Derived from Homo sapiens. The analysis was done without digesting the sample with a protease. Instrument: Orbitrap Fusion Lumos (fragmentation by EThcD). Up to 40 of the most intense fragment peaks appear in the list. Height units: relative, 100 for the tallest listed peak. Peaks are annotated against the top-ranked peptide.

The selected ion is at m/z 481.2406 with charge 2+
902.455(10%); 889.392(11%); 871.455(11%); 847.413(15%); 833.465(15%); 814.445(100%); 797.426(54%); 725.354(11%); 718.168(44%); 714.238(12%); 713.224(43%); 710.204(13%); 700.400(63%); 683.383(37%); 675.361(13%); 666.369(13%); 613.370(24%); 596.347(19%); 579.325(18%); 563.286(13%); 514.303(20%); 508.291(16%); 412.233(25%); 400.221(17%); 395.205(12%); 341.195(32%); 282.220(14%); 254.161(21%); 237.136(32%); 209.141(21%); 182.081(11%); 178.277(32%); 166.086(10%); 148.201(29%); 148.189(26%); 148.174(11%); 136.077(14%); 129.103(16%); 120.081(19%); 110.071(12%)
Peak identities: 110.071 immonium H | 136.077 immonium Y | 182.081 y1+ | 209.141 a2+ | 237.136 b2+ | 254.161 c2+ | 341.195 c3+ | 395.205 b4+ | 412.233 c4+ | 508.291 b5+ | 579.325 b6+ | 596.347 c6+ | 666.369 b7+ | 683.383 c7+ | 725.354 y7+ | 797.426 c8+
Best hit: HVSALASNY
ID confidence: high, 99%
Modified residues: none; Formula: C42H64N12O14; Calculated mass: 960.4665 Da; Intensity explained: 37%; Cleavages seen: 7 of 8; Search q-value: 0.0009; Protein match: Multidrug resistance-associated protein 1 (ABCC1, P33527); Protein's organism: Homo sapiens; Neutral mass: 960.467 Da; Residues the ladder does not order: H1-V2